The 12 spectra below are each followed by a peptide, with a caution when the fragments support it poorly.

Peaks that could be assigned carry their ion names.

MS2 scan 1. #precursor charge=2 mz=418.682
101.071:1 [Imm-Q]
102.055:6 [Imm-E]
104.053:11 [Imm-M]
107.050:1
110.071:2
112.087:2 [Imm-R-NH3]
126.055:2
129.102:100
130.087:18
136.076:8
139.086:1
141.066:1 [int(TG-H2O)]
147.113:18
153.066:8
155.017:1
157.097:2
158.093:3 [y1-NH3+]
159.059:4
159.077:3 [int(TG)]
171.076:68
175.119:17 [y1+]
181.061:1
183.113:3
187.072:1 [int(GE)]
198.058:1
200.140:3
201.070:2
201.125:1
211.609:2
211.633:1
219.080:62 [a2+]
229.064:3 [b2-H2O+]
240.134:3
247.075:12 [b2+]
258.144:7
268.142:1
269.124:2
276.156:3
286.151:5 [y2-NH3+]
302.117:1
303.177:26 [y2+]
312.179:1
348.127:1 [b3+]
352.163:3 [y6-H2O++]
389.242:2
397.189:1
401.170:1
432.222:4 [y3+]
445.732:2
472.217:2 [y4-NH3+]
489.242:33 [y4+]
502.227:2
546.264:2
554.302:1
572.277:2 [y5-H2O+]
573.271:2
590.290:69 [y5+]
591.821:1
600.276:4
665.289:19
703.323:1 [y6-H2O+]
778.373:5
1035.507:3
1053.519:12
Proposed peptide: DMTGEQR 98%
Mods: none
Protein match: Uncharacterized ATPase YjoB (yjoB, O34703)
Position in protein: 401-407
Order not shown by the fragments: D1-M2

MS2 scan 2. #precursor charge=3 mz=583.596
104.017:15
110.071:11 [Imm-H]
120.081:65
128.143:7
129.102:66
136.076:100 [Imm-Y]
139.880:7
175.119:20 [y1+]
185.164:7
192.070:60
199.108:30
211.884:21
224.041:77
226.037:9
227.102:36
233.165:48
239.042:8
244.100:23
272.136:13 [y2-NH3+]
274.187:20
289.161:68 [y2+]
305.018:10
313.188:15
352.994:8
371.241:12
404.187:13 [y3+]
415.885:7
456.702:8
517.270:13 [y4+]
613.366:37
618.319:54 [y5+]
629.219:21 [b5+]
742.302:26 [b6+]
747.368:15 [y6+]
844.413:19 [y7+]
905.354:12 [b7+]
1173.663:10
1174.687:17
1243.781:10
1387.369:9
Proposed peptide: MMNHDLYPETIDNR 99%
Mods: none
Protein match: NADPH-dependent 7-cyano-7-deazaguanine reductase (queF, O31678)
Position in protein: 152-165
Order not shown by the fragments: M1-D5

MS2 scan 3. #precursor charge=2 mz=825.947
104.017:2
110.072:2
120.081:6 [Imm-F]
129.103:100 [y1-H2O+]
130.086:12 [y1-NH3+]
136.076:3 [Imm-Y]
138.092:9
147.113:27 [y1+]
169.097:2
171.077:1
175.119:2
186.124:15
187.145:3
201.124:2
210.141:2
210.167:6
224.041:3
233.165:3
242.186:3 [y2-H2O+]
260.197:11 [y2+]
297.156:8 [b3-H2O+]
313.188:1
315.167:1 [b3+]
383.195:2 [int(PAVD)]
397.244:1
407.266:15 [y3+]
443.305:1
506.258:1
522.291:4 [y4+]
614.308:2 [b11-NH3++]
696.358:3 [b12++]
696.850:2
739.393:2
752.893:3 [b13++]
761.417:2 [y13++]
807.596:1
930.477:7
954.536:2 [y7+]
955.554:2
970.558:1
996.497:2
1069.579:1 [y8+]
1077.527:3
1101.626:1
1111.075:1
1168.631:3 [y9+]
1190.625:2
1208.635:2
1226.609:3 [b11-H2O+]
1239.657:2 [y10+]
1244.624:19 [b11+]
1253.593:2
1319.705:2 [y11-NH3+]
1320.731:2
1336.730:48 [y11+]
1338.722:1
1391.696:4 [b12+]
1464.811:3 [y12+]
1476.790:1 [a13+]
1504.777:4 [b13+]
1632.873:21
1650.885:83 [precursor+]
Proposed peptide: EGKPAVDRYIDFLK 99%
Mods: none
Protein match: Oligopeptidase PepF (pepF, O31605)
Position in protein: 609-622
Order not shown by the fragments: R8-I10

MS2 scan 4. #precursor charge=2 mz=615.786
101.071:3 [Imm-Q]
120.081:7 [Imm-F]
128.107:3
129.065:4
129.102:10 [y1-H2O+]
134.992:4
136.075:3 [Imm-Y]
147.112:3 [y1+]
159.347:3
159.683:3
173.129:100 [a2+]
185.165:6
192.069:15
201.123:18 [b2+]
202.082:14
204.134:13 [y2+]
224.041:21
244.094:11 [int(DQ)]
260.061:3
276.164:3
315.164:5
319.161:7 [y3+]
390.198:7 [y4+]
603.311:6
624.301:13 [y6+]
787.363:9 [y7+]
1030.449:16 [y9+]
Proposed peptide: SIDQYSFADGK 99%
Mods: none
Protein match: Putative membrane protein YdgH (ydgH, P96706)
Position in protein: 640-650
Order not shown by the fragments: S1-I2, D3-Q4, S6-F7

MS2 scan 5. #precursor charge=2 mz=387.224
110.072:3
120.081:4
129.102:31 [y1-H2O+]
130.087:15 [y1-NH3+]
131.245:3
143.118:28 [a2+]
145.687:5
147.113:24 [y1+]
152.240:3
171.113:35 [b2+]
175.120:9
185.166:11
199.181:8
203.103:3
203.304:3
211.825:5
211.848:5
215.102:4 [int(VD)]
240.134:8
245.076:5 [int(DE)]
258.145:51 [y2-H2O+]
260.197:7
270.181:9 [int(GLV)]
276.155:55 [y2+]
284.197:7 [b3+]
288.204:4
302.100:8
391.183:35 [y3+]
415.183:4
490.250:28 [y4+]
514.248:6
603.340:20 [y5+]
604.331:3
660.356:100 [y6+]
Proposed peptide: LGLVDEK 99%
Mods: none
Protein match: UPF0358 protein YlaN (ylaN, O07638)
Position in protein: 64-70
Order not shown by the fragments: none

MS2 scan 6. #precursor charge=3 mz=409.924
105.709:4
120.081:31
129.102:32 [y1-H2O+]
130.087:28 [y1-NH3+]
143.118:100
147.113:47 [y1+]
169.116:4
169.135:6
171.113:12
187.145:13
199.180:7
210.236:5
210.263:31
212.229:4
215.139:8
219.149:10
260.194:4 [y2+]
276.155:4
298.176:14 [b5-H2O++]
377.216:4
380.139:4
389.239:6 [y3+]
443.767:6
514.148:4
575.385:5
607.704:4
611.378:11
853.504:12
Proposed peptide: KIEELILELK 90%
Mods: none
Protein match: Phosphate import ATP-binding protein PstB 1 (pstB1, P46342)
Position in protein: 194-203
Order not shown by the fragments: K1-L7

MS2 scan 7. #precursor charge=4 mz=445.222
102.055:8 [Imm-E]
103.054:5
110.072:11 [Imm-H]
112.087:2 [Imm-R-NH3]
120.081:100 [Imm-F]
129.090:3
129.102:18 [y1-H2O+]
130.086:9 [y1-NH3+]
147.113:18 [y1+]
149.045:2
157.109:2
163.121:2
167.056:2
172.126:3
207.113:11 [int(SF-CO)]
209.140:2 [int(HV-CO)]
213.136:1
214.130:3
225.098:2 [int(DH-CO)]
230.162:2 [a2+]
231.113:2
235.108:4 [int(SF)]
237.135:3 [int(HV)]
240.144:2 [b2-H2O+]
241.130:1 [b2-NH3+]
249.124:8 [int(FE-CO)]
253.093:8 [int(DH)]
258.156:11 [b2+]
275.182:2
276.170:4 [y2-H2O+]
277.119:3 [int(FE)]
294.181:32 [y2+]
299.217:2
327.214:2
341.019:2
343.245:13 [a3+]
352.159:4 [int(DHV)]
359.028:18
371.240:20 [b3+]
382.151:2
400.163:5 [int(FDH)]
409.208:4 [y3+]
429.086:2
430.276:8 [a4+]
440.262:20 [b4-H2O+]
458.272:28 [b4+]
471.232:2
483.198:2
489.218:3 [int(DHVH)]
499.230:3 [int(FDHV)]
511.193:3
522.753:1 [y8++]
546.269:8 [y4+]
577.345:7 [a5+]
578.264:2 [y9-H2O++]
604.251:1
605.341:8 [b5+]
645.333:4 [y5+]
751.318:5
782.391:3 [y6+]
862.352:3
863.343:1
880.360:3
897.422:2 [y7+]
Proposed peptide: RTISFEFDHVHDFK 99%
Mods: none
Protein match: 2-oxoglutarate dehydrogenase E1 component (odhA, P23129)
Position in protein: 152-165
Order not shown by the fragments: R1-T2

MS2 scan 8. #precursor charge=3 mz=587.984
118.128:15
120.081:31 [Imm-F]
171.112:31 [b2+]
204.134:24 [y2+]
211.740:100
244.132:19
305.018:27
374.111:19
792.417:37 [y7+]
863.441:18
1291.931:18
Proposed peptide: IGGSIGEIATAAEQFLGK 60%

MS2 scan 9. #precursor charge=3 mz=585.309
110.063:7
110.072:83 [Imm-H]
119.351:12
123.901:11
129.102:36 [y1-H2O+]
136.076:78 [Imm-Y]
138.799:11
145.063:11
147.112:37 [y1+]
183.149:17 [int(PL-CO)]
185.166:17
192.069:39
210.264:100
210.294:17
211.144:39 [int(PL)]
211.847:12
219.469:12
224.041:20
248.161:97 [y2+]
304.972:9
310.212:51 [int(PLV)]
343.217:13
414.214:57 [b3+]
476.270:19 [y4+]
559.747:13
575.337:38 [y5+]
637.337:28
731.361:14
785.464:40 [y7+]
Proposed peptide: YLHPENGGTPLVIDTK 90%
Mods: none
Protein match: Uncharacterized protein YfmQ (yfmQ, O06475)
Position in protein: 84-99
Order not shown by the fragments: Y1-H3, P4-T9, P10-L11, I13-D14

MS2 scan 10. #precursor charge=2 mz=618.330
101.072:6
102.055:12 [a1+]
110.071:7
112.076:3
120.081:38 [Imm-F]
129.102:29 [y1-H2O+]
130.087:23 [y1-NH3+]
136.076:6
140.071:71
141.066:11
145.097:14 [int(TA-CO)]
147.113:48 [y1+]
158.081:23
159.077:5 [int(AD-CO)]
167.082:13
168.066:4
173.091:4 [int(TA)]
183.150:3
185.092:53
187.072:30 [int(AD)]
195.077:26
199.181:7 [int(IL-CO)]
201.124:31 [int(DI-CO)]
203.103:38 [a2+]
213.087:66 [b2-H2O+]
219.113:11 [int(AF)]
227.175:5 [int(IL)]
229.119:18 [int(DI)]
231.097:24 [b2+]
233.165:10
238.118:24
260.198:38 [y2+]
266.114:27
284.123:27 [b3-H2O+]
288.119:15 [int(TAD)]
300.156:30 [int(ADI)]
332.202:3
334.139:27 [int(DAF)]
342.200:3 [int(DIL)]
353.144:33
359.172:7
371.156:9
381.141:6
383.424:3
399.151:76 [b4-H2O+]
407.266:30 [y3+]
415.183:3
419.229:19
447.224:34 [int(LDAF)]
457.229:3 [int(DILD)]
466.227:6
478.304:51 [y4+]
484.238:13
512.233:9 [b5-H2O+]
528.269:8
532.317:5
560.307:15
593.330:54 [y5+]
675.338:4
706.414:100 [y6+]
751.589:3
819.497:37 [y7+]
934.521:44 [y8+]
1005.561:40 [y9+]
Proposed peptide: ETADILDAFIK 99%
Mods: none
Protein match: Putative sensory transducer protein YfmS (yfmS, O06477)
Position in protein: 10-20
Order not shown by the fragments: E1-T2

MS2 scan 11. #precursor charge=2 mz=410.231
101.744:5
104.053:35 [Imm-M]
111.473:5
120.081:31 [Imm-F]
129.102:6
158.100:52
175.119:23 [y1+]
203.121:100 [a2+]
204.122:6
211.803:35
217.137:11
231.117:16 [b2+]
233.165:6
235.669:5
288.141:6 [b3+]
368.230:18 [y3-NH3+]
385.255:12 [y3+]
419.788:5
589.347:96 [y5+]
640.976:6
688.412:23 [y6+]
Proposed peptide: MVGFPLR 99%
Mods: none
Protein match: Cell division protein FtsA (ftsA, P28264)
Position in protein: 67-73
Order not shown by the fragments: P5-L6

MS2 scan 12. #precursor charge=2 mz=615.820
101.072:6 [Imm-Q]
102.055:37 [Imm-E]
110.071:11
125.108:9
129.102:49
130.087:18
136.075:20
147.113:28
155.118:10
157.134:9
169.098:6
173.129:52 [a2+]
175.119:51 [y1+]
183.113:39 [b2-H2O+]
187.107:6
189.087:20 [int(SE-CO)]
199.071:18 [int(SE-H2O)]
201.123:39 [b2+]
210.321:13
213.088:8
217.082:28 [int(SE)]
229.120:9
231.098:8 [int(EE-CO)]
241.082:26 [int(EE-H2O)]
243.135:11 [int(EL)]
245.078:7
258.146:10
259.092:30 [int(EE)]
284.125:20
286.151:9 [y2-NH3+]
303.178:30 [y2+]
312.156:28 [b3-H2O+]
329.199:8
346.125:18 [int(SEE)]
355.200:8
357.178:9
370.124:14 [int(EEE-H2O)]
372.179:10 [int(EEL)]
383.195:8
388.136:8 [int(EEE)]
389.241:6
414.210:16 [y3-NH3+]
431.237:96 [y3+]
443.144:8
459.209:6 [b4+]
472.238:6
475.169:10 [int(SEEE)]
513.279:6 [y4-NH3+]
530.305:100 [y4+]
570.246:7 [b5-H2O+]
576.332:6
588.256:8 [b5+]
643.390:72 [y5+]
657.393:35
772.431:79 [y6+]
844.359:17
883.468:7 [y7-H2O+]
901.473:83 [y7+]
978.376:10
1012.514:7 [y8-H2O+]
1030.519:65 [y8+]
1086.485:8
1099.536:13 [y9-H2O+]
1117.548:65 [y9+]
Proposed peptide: LSEEELVQQR 99%
Mods: none
Protein match: Acetyl-coenzyme A carboxylase carboxyl transferase subunit alpha (accA, O34847)
Position in protein: 296-305
Order not shown by the fragments: none

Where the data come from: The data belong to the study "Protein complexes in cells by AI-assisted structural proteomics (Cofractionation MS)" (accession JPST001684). The sample was sourced from Bacillus subtilis subsp. subtilis str. 168. Cleaved with trypsin. Instrument: Q Exactive.